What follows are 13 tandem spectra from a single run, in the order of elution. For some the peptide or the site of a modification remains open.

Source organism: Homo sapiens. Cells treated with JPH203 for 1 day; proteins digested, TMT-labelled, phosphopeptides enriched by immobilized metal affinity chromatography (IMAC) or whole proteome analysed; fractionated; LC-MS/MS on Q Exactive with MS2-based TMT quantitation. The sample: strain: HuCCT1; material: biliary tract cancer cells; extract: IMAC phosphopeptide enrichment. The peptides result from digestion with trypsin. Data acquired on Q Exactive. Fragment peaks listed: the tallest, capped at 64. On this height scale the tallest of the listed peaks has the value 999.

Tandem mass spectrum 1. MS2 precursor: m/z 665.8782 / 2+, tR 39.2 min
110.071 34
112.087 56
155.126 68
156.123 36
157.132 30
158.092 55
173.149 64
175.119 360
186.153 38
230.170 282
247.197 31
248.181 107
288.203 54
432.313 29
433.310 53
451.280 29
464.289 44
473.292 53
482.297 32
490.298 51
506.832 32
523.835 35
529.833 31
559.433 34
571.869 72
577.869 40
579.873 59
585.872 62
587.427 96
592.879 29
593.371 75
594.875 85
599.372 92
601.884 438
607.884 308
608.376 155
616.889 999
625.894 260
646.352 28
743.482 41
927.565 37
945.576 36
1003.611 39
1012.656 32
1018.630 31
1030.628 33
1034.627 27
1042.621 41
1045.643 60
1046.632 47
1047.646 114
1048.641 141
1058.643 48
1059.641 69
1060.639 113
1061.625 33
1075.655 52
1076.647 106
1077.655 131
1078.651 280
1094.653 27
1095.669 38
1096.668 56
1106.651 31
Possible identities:
#1 (+229.16)-K(+229.16)SS(+79.97)TTLR, 70%
#2 (+229.16)-K(+229.16)S(+79.97)STTLR, 25%
Annotation, assuming the first:
112.087,immonium R-17
158.092,y_1-17
175.119,y_1
230.170,whole tag
288.203,y_2
473.292,b_5-98(2+)
490.298,y_4
529.833,b_6-98(2+)
559.433,a_1
587.427,b_1
616.889,prec-98(2+)
646.352,y_6-98
743.482,b_3-98
945.576,b_5-98
1058.643,b_6-98

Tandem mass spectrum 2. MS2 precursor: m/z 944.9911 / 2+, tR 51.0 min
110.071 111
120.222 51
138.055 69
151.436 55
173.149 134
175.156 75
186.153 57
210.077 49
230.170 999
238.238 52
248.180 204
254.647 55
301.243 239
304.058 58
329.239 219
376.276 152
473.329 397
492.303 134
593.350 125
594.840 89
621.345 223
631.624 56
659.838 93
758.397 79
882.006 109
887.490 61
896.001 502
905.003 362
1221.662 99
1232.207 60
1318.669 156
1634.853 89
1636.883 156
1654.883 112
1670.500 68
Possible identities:
#1 (+229.16)-VYEHTSRFS(+79.97)PK(+229.16), 80%
#2 (+229.16)-VYEHTS(+79.97)RFSPK(+229.16), 15%
#3 (+229.16)-VYEHT(+79.97)SRFSPK(+229.16), 5%
Annotation, assuming the first:
110.071,immonium H
230.170,whole tag
301.243,a_1
329.239,b_1
376.276,y_1
473.329,y_2
492.303,b_2
593.350,a_3
621.345,b_3
659.838,b_9-98(2+)
758.397,b_4
896.001,prec-98(2+)
1318.669,b_9-98

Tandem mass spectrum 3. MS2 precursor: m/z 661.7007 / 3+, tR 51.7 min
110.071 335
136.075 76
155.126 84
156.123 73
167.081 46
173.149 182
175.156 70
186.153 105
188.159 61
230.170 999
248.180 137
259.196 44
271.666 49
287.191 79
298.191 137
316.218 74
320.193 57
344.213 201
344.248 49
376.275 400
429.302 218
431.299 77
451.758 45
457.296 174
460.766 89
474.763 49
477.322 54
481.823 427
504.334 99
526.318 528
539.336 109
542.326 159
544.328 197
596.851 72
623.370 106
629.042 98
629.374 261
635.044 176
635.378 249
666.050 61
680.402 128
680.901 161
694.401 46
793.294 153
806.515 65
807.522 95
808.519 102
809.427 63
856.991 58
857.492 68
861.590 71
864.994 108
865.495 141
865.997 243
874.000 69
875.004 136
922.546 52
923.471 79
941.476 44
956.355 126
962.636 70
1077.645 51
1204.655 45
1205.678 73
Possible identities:
#1 (+229.16)-GGLS(+79.97)PANDTGAK(+229.16)K(+229.16), 99%
Modifications: a TMT 6/10/11-plex tag on the N-terminus, phosphorylation on S4, a TMT 6/10/11-plex tag on K12 and a TMT 6/10/11-plex tag on K13; Theoretical neutral mass: 1982.0806 Da; Mass error: -0.2 ppm; Bonds covered: 8 of 12
Annotation:
230.170,whole tag
259.196,a_1
287.191,b_1
316.218,a_2
344.213,b_2
376.275,y_1
429.302,a_3
431.299,y_4(2+)
457.296,b_3
481.823,y_5(2+)
526.318,b_4-98
539.336,y_6(2+)
623.370,b_5-98
629.042,prec-98(3+)
680.402,y_9(2+)
680.901,y_9(2+) M+1
694.401,b_6-98
861.590,y_4
923.471,b_8-98
962.636,y_5

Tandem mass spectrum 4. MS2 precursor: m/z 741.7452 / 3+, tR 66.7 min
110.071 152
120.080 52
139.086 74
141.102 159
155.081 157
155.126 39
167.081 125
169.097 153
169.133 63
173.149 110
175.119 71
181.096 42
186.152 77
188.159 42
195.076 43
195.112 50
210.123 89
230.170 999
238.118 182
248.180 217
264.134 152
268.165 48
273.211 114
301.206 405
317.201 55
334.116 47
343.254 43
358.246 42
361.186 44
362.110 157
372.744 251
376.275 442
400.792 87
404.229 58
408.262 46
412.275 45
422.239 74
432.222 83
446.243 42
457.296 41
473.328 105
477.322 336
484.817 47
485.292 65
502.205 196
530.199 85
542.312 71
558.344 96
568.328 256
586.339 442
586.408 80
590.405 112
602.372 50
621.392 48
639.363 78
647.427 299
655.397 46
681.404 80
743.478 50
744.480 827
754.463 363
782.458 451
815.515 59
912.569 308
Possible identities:
#1 (+229.16)-APSTPVPPS(+79.97)PAPAPGLTK(+229.16), 99%
Modifications: a TMT 6/10/11-plex tag on the N-terminus, phosphorylation on S9 and a TMT 6/10/11-plex tag on K18; Theoretical neutral mass: 2222.2118 Da; Mass error: +0.9 ppm; Bonds covered: 11 of 17
Annotation:
141.102,PA-28 internal
155.081,PG internal
169.097,PA internal
195.112,PP internal
230.170,whole tag
268.165,PGL internal
273.211,a_1
301.206,b_1
362.110,PPS(+79.97) internal
372.744,y_5(2+)
376.275,y_1
408.262,y_6(2+)
457.296,a_3
477.322,y_2
485.292,b_3
530.199,PPS(+79.97)PA internal
558.344,a_4
568.328,b_4-18
586.339,b_4
590.405,y_3
647.427,y_4
744.480,y_5
754.463,a_6
782.458,b_6
815.515,y_6
912.569,y_7

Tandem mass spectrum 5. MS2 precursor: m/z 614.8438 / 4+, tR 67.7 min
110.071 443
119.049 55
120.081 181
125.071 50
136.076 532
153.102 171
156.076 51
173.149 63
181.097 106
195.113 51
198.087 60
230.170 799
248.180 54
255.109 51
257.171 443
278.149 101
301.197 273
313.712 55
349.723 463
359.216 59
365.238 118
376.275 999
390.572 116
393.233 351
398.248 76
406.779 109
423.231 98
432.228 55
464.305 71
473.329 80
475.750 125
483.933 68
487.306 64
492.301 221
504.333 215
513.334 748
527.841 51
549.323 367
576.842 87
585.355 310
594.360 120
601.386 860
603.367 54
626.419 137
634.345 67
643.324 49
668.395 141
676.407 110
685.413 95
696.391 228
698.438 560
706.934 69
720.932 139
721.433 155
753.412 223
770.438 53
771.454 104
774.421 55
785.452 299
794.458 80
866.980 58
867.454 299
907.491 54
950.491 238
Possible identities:
#1 (+229.16)-RK(+229.16)S(+79.97)LEDVTAEYIHK(+229.16), 99%
Modifications: a TMT 6/10/11-plex tag on the N-terminus, a TMT 6/10/11-plex tag on K2, phosphorylation on S3 and a TMT 6/10/11-plex tag on K14; Theoretical neutral mass: 2455.3445 Da; Mass error: +0.7 ppm; Bonds covered: 4 of 13
Annotation:
110.071,immonium H
136.076,immonium Y
230.170,whole tag
257.171,y_2(2+)
313.712,y_3(2+)
376.275,y_1
406.779,b_3-98(2+)
423.231,b_6(3+)
513.334,y_2
527.841,b_5-98(2+)
585.355,b_6-98(2+)
626.419,y_3
634.345,b_6(2+)
685.413,b_8-98(2+)
720.932,b_9-98(2+)
721.433,b_9-98(2+) M+1
785.452,b_10-98(2+)
866.980,b_11-98(2+)

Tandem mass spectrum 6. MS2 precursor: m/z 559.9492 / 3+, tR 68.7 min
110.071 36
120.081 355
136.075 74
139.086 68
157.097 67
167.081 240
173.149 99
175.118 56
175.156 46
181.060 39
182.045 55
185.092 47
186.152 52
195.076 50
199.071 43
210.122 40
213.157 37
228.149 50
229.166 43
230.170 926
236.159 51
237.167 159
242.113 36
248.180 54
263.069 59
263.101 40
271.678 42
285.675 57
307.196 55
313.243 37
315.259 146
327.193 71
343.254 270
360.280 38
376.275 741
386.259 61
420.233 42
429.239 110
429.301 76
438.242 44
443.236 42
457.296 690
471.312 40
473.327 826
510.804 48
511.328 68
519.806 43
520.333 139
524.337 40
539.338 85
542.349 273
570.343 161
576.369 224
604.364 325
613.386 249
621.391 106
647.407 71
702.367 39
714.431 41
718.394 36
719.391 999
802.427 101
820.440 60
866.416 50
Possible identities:
#1 (+229.16)-LNFDM(+15.99)TAS(+79.97)PK(+229.16), 99%
Modifications: a TMT 6/10/11-plex tag on the N-terminus, oxidation on M5, phosphorylation on S8 and a TMT 6/10/11-plex tag on K10; Theoretical neutral mass: 1676.8251 Da; Mass error: +0.4 ppm; Bonds covered: 6 of 9
Annotation:
120.081,immonium F
230.170,whole tag
237.167,y_2(2+)
263.069,DM(+15.99) internal
263.101,FD internal
271.678,y_3-98(2+)
307.196,y_4-98(2+)
315.259,a_1
343.254,b_1
376.275,y_1
429.301,a_2
457.296,b_2
473.327,y_2
542.349,y_3-98
576.369,a_3
604.364,b_3
613.386,y_4-98
702.367,b_4-17
714.431,y_5-98
719.391,b_4
802.427,b_5-64

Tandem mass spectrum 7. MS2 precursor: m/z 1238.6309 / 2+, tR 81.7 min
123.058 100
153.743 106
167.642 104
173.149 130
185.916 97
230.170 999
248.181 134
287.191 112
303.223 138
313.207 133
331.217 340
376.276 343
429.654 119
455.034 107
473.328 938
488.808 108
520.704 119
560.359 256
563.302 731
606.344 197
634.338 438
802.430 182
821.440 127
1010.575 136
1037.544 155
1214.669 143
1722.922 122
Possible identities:
#1 (+229.16)-TYS(+79.97)APAINAIQGGSFESPK(+229.16), 85%
#2 (+229.16)-T(+79.97)YSAPAINAIQGGSFESPK(+229.16), 5%
Modifications: a TMT 6/10/11-plex tag on the N-terminus, phosphorylation on S3 and a TMT 6/10/11-plex tag on K19; Theoretical neutral mass: 2475.2453 Da; Mass error: +0.8 ppm; Bonds covered: 5 of 18
Annotation, assuming the first:
230.170,whole tag
303.223,a_1
331.217,b_1
376.276,y_1
473.328,y_2
560.359,y_3
563.302,b_3-98
634.338,b_4-98
802.430,b_6-98
1037.544,y_8

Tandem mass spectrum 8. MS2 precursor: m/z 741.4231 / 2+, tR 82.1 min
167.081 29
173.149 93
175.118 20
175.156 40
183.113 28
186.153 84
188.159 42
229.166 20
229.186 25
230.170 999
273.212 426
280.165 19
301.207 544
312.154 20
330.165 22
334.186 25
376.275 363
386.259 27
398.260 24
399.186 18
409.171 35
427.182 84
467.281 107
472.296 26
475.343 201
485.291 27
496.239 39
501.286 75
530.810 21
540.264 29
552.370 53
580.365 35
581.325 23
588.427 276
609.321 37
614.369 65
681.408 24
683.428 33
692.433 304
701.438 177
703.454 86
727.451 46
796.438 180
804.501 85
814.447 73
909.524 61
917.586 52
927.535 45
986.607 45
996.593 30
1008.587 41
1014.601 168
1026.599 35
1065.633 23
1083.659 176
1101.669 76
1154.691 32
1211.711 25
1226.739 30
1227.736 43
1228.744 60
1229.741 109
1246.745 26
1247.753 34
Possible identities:
#1 (+229.16)-APS(+79.97)LTDLVK(+229.16), 98%
Modifications: a TMT 6/10/11-plex tag on the N-terminus, phosphorylation on S3 and a TMT 6/10/11-plex tag on K9; Theoretical neutral mass: 1480.8308 Da; Mass error: +0.6 ppm; Bonds covered: 8 of 8
Annotation:
230.170,whole tag
273.212,a_1
301.207,b_1
312.154,LTD-18 internal
330.165,LTD internal
376.275,y_1
398.260,b_2
467.281,b_3-98
475.343,y_2
580.365,b_4-98
588.427,y_3
681.408,b_5-98
692.433,prec-98(2+)
703.454,y_4
796.438,b_6-98
804.501,y_5
909.524,b_7-98
917.586,y_6
986.607,y_7-98
1008.587,b_8-98
1083.659,y_8-98

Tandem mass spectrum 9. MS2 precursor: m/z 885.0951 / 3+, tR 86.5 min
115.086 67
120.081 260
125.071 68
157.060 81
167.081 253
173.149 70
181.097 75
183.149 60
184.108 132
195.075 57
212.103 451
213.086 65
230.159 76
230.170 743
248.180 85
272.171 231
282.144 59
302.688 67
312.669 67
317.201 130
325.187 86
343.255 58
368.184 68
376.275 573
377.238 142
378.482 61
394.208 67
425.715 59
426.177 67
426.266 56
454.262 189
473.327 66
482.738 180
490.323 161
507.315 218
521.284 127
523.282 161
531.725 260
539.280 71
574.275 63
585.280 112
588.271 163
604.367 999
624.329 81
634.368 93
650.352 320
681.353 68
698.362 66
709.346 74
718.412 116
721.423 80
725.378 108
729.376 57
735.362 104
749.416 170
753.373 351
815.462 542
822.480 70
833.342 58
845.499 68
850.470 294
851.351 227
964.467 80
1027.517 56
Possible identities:
#1 (+229.16)-SHS(+79.97)TEPNLSSFLNDPNPMK(+229.16), 95%
#2 (+229.16)-SHST(+79.97)EPNLSSFLNDPNPMK(+229.16), 5%
Modifications: a TMT 6/10/11-plex tag on the N-terminus, phosphorylation on S3 and a TMT 6/10/11-plex tag on K19; Theoretical neutral mass: 2652.2661 Da; Mass error: -1.0 ppm; Bonds covered: 10 of 18
Annotation, assuming the first:
120.081,immonium F
184.108,PN-28 internal
212.103,PN internal
213.086,DP internal
230.170,whole tag
302.688,y_3(2+)
312.669,b_4-98(2+)
317.201,b_1
325.187,PNL internal
376.275,y_1
425.715,b_6-98(2+)
426.177,b_5(2+)
426.266,a_2
454.262,b_2
482.738,b_7-98(2+)
507.315,y_2
523.282,b_3-98
531.725,b_7(2+)
539.280,b_8-98(2+)
588.271,b_8(2+)
604.367,y_3
624.329,b_4-98
718.412,y_4
753.373,b_5-98
815.462,y_5
833.342,b_5-18
851.351,b_5
964.467,b_7-98

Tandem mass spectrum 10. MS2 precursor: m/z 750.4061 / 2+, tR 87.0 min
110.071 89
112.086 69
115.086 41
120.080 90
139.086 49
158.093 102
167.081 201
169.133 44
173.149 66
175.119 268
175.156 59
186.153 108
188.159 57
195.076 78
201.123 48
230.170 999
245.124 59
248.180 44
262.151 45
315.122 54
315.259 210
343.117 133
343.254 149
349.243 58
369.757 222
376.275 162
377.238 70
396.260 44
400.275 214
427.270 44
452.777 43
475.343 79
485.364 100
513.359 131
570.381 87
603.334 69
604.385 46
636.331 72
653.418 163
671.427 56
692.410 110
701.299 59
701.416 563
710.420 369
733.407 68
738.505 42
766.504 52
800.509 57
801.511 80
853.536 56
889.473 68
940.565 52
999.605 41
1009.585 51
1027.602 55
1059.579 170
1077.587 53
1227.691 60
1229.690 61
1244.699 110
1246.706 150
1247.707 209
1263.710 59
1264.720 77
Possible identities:
#1 (+229.16)-LGLGT(+79.97)LSSSLSR, 60%
#2 (+229.16)-LGLGTLS(+79.97)SSLSR, 30%
#3 (+229.16)-LGLGTLSS(+79.97)SLSR, 5%
Annotation, assuming the first:
112.086,immonium R-17
158.093,y_1-17
175.119,y_1
230.170,whole tag
245.124,y_2-17
262.151,y_2
315.259,a_1
343.254,b_1
400.275,b_2
485.364,a_3
513.359,b_3
570.381,b_4
636.331,y_6
653.418,b_5-98
701.416,prec-98(2+)
766.504,b_6-98
853.536,b_7-98
889.473,y_9-98
940.565,b_8-98
1027.602,b_9-98
1059.579,y_11-98

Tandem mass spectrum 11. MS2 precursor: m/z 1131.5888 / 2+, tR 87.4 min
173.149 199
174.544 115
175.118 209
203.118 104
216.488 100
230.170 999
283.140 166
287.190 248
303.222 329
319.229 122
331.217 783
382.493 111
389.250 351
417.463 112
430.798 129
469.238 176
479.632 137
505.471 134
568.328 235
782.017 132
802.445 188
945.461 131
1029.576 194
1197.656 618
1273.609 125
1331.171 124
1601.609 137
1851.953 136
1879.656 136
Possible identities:
#1 (+229.16)-TPAS(+79.97)INATPANINLADLTR, 85%
Modifications: a TMT 6/10/11-plex tag on the N-terminus and phosphorylation on S4; Theoretical neutral mass: 2261.1620 Da; Mass error: +0.5 ppm; Bonds covered: 6 of 18
Annotation:
175.118,y_1
230.170,whole tag
283.140,PAN internal
303.222,a_1
331.217,b_1
389.250,y_3
568.328,b_4-98
802.445,y_7
1029.576,y_9
1197.656,y_11

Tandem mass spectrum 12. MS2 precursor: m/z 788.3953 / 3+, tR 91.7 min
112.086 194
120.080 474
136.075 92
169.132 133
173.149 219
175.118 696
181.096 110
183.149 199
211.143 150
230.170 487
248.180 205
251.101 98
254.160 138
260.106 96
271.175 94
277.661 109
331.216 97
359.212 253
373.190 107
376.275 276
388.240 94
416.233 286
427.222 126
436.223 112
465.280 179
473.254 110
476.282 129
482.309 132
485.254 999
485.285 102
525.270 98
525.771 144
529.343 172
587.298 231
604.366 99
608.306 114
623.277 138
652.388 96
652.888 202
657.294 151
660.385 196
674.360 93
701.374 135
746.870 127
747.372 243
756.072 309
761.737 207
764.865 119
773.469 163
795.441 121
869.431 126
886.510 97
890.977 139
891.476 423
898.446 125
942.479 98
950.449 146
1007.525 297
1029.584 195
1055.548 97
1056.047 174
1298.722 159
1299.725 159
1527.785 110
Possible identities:
#1 (+229.16)-EGS(+79.97)PRDNPTAQQIMQLLR, 99%
Modifications: a TMT 6/10/11-plex tag on the N-terminus and phosphorylation on S3; Theoretical neutral mass: 2362.1667 Da; Mass error: -1.1 ppm; Bonds covered: 10 of 17
Annotation:
112.086,immonium R-17
175.118,y_1
230.170,whole tag
271.175,y_2-17
331.216,a_1
359.212,b_1
373.190,QIM internal
388.240,a_2
416.233,b_2
427.222,b_6-98(2+)
485.254,b_3-98
529.343,y_4
623.277,b_9-18(2+)
660.385,y_5
746.870,b_12-98(2+)
773.469,y_6
890.977,y_15(2+)
1029.584,y_8
1298.722,y_11
1299.725,y_11 M+1
1527.785,y_13

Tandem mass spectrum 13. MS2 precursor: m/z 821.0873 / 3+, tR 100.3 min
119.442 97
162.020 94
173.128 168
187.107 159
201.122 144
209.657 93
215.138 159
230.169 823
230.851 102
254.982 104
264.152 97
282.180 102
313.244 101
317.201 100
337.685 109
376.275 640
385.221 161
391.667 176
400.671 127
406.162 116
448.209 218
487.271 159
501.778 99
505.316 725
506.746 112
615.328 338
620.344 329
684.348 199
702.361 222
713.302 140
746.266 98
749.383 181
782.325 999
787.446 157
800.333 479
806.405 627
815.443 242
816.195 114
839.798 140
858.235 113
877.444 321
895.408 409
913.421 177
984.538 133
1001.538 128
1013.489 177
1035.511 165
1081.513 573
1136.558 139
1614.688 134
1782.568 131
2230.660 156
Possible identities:
#1 (+229.16)-ST(+79.97)SQSIVSLLTGTAGEDEK(+229.16), 50%
#2 (+229.16)-STS(+79.97)QSIVSLLTGTAGEDEK(+229.16), 50%
Annotation, assuming the first:
173.128,SI-28 internal
187.107,VS internal
201.122,SI internal
215.138,LT internal
230.169,whole tag
317.201,b_1
376.275,y_1
487.271,b_3-98
505.316,y_2
615.328,b_4-98
620.344,y_3
702.361,b_5-98
713.302,b_4
749.383,y_4
782.325,b_5-18
800.333,b_5
806.405,y_5
815.443,b_6-98
877.444,y_6
895.408,b_6-18
913.421,b_6
1001.538,b_8-98
1035.511,y_8
1081.513,b_8-18
1136.558,y_9